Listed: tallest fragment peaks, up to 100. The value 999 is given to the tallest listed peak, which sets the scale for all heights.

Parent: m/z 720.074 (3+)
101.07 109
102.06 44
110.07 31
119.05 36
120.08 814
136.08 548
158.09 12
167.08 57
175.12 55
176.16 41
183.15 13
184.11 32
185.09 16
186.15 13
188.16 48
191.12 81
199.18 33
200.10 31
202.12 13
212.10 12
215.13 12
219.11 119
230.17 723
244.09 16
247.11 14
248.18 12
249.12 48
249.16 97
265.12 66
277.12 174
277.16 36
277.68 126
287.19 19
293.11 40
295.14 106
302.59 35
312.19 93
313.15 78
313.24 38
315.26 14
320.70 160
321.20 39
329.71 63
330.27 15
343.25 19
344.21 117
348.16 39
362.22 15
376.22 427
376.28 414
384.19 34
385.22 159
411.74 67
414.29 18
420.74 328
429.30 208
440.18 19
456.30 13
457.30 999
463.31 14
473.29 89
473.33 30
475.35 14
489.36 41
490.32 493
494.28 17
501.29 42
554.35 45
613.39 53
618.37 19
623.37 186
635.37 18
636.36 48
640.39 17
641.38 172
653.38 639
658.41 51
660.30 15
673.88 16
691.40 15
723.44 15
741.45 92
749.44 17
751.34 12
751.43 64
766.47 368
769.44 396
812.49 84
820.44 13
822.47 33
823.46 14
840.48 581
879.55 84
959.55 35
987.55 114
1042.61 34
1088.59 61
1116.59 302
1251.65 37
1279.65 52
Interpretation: [+229.1629]-GGLPSQAFEYILYNK[+229.1629] (0.99)
PTMs: a TMT 6/10/11-plex tag on the N-terminus and a TMT 6/10/11-plex tag on K15
Formula: C96[13C]8H158N20[15N]2O27
Calculated monoisotopic mass: 2157.1876 Da
Protein match: Pro-cathepsin H (Ctsh, P49935)
Position in protein: 181-195
Observed mass: 2157.200 Da
Peak assignments: 101.07 is imm(Q) | 102.06 is imm(E) | 120.08 is imm(F) | 136.08 is imm(Y) | 167.08 is internal PS-18 | 185.09 is internal PS | 191.12 is internal AF-28 | 200.10 is internal QA | 219.11 is internal AF | 230.17 is whole tag | 249.12 is internal FE-28 | 249.16 is internal YI-28 | 265.12 is internal EY-28 | 277.12 is internal FE | 277.16 is internal YI | 287.19 is b1 | 293.11 is internal EY | 295.14 is internal PSQ-18 | 313.15 is internal PSQ | 344.21 is b2 | 348.16 is internal AFE | 376.28 is y1 | 384.19 is internal PSQA | 429.30 is a3 | 440.18 is internal FEY | 457.30 is b3 | 473.29 is y2-17 | 490.32 is y2 | 554.35 is b4 | 613.39 is a5 | 623.37 is b5-18 | 635.37 is y3-18 | 636.36 is y3-17 | 641.38 is b5 | 653.38 is y3 | 660.30 is internal PSQAFE | 741.45 is a6 | 749.44 is y4-17 | 751.43 is b6-18 | 766.47 is y4 | 769.44 is b6 | 812.49 is a7 | 822.47 is b7-18 | 823.46 is b7-17 | 840.48 is b7 | 879.55 is y5 | 959.55 is a8 | 987.55 is b8 | 1042.61 is y6 | 1088.59 is a9 | 1116.59 is b9 | 1251.65 is a10 | 1279.65 is b10

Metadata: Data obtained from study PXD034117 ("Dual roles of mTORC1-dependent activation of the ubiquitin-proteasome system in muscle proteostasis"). Sample source (organism): Mus musculus. enzyme=trypsin. Recorded on Q Exactive HF.